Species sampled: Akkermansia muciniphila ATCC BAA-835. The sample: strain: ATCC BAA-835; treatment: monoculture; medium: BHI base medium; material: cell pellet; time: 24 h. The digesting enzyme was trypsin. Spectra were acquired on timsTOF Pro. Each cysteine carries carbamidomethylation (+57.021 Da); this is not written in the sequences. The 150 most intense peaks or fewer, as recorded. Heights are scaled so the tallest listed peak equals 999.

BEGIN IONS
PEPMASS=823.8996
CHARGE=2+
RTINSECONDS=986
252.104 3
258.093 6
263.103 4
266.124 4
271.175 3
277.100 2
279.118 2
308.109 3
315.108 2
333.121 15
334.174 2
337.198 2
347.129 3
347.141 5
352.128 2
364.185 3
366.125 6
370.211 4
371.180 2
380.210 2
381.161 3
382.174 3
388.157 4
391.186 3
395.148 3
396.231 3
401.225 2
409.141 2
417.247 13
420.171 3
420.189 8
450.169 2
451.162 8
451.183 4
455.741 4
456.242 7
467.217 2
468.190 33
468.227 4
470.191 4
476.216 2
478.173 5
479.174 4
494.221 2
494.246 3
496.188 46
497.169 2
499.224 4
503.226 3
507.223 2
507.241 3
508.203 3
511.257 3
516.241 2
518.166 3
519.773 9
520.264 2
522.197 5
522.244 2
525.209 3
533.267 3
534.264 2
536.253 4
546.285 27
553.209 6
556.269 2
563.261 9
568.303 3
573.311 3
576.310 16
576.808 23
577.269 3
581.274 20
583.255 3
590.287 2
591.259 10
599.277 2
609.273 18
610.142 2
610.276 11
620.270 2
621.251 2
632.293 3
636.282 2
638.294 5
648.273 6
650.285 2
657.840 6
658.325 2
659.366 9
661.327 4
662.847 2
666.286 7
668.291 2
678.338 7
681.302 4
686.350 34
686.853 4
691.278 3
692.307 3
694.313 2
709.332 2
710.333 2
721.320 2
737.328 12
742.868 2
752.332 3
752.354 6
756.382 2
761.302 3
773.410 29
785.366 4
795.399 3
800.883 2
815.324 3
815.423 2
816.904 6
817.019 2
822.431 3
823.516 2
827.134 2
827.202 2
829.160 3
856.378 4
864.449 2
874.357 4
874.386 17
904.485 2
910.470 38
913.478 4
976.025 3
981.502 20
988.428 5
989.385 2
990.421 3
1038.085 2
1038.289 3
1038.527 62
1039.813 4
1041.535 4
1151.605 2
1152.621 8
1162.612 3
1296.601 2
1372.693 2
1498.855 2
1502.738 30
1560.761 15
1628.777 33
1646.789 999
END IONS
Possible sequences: {"SGMGYLGAHNLEELR": "confident"}
Modified residues: none
Formula: C70H111N21O23S
Calculated mass: 1645.7882 Da
Error: -2.2 ppm
Bonds covered: 11 of 14
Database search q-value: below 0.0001
Protein: Inosine-5'-monophosphate dehydrogenase (guaB, B2UQ38)
Position in protein: 437-451
Residues the ladder does not order: S1-G2, E13-R15
Matched peaks:
258.09: b3-H2O
266.12: GAH internal
271.18: y2-NH3
315.11: b4-H2O
333.12: b4
334.17: GYL internal
352.13: MGY internal
417.25: y3
455.74: y7^2
468.19: a5
478.17: b5-H2O
496.19: b5
511.26: y9-NH3^2
519.77: y9^2
546.29: y4
576.31: y10^2
581.27: a6
591.26: b6-H2O
609.27: b6
610.28: b6+i
638.29: a7
648.27: b7-H2O
657.84: y11^2
659.37: y5
666.29: b7
686.35: y12^2
686.85: y12^2+i
709.33: a8
737.33: b8
742.87: y13-H2O^2
756.38: y6-NH3
773.41: y6
856.38: b9-H2O
874.39: b9
910.47: y7
981.50: y8
988.43: b10
1038.53: y9
1151.61: y10
1502.74: y13
1646.79: parent